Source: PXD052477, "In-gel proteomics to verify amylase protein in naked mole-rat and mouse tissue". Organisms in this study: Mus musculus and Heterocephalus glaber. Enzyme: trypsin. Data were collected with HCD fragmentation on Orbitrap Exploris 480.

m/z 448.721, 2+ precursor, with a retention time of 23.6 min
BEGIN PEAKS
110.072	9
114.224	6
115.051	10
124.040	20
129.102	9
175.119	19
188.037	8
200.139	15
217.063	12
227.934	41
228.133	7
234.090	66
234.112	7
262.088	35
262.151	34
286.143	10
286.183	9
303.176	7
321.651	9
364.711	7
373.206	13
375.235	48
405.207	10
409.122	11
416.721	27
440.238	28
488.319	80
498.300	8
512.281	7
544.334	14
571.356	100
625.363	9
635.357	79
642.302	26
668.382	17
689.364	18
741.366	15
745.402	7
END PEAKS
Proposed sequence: SC[+71.0371]M[+15.9949]LLSR
Reliability: very likely, 90%
Alternatives: none in contention
Monoisotopic mass: 895.4256 Da | Share of listed intensity explained: 62% | Cleavages seen: 6 of 6 | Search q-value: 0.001
Marked peaks: [(175.12, "y1"), (234.09, "a2"), (262.09, "b2"), (262.15, "y2"), (373.21, "y6-CH4SO^2"), (375.24, "y3"), (405.21, "y6^2"), (409.12, "b3"), (416.72, "p-CH4SO^2"), (488.32, "y4"), (571.36, "y5-CH4SO"), (635.36, "y5"), (745.40, "y6-CH4SO")]